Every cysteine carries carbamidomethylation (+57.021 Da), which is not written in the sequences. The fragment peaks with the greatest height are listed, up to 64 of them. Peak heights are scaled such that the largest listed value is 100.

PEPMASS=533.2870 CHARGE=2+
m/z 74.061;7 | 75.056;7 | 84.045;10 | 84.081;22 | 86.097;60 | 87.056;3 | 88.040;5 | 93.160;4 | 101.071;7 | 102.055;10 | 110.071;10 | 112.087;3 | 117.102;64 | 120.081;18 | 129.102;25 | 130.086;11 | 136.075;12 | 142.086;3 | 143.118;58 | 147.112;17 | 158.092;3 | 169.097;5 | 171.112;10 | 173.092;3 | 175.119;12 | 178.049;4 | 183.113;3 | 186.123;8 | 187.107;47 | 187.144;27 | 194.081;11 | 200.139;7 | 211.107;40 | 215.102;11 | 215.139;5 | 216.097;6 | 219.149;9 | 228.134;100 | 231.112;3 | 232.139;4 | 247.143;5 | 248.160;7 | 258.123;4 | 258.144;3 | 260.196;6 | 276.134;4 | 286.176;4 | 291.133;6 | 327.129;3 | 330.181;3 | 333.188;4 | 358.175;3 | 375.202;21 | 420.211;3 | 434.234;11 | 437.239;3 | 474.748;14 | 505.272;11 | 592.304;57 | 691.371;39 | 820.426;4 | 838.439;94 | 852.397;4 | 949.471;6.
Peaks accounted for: 74.06 -> immonium T, 84.05 -> immonium Q-17, 101.07 -> immonium Q, 112.09 -> immonium R-17, 120.08 -> immonium F, 158.09 -> y1-17, 169.10 -> internal-VS-18, 173.09 -> internal-AT, 175.12 -> y1, 187.11 -> internal-VS, 200.14 -> a2, 211.11 -> b2-17, 219.15 -> internal-FV-28, 228.13 -> b2, 232.14 -> y2, 247.14 -> internal-FV, 258.14 -> internal-VSA, 276.13 -> internal-QF, 333.19 -> y3, 358.18 -> b3-17, 375.20 -> b3, 434.23 -> y4, 474.75 -> y9-18^2, 505.27 -> y5, 592.30 -> y6, 691.37 -> y7, 820.43 -> y8-18, 838.44 -> y8, 949.47 -> y9-17
Best candidate: VQFVSATTGR
Assignment confidence: 99%
Could also be: -
Explained intensity: 56%
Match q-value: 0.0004
Organism: Coprothermobacter proteolyticus
Measured neutral mass: 1064.559 Da

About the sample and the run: Recorded for this sample: organism: SEM1b microbial consortium (Ruminiclostridium thermocellum, Coprothermobacter proteolyticus, Methanothermobacter thermautotrophicus and others); material: cells from culture; medium: spruce cellulose medium; time: 18 h. Peptides were generated by digestion with trypsin. Instrument and fragmentation method: Q Exactive, HCD.